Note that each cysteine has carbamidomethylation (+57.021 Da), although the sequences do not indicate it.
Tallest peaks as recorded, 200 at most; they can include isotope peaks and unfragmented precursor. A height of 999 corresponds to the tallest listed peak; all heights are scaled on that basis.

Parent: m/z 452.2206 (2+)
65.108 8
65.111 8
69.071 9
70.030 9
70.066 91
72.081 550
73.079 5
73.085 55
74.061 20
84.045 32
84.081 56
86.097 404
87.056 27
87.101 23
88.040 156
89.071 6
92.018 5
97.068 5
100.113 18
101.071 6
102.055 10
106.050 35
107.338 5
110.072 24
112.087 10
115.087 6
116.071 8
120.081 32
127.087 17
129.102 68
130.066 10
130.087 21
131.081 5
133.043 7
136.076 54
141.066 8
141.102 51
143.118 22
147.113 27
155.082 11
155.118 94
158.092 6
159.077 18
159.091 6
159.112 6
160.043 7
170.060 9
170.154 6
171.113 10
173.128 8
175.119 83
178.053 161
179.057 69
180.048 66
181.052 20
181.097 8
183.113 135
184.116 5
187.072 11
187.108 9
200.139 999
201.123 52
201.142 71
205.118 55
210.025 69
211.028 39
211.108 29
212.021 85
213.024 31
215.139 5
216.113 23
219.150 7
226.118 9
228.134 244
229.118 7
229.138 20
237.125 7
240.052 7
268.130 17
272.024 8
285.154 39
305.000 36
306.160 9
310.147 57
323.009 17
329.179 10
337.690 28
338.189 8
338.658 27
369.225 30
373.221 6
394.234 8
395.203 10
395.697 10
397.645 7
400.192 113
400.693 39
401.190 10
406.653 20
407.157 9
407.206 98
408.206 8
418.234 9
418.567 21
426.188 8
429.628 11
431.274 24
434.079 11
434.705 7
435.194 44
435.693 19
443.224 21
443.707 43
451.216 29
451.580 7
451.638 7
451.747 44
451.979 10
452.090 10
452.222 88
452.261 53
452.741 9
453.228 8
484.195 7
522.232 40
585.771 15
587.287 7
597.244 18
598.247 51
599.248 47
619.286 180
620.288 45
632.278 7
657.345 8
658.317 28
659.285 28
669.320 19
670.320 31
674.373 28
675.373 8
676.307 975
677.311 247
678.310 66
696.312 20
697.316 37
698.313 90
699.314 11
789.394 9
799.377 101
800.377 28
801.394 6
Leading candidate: NIGPDTMR
Match probability: 95%
Could also be: none close
Molecular formula: C36H62N12O13S | Mass error: -1.5 ppm | Matched intensity: 55% | Species: Homo sapiens | Cleavage: one end was not made by the enzyme
Assignments:
m/z 200.139: a2
m/z 676.307: y6
m/z 86.097: imm. L/I
m/z 677.311: y6 iso1
m/z 228.134: b2
m/z 619.286: y5
m/z 88.040: imm. D
m/z 407.206: y3
m/z 70.066: imm. P
m/z 452.222: prec++
m/z 175.119: y1
m/z 201.142: a2 iso1
m/z 678.310: y6 iso2
m/z 310.147: y5++
m/z 620.288: y5 iso1
m/z 443.707: prec-NH3++
m/z 522.232: y4
m/z 285.154: b3
m/z 211.108: b2-NH3
m/z 659.285: y6-NH3
m/z 87.056: a1
m/z 338.658: y6++
m/z 87.101: imm. L/I iso1
m/z 143.118: internal IG-CO
m/z 74.061: imm. T
m/z 229.138: b2 iso1
m/z 127.087: internal GP-CO
m/z 268.130: b3-NH3
m/z 155.082: internal GP
m/z 171.113: internal IG
m/z 112.087: imm. R-NH3
m/z 395.203: y7++
m/z 306.160: y2
m/z 789.394: y7
m/z 408.206: y3 iso1
m/z 158.092: y1-NH3

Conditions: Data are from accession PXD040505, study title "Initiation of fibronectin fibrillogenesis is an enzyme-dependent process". The sample comes from Homo sapiens. Proteins were cut into peptides with trypsin. Precursor fragmentation: HCD.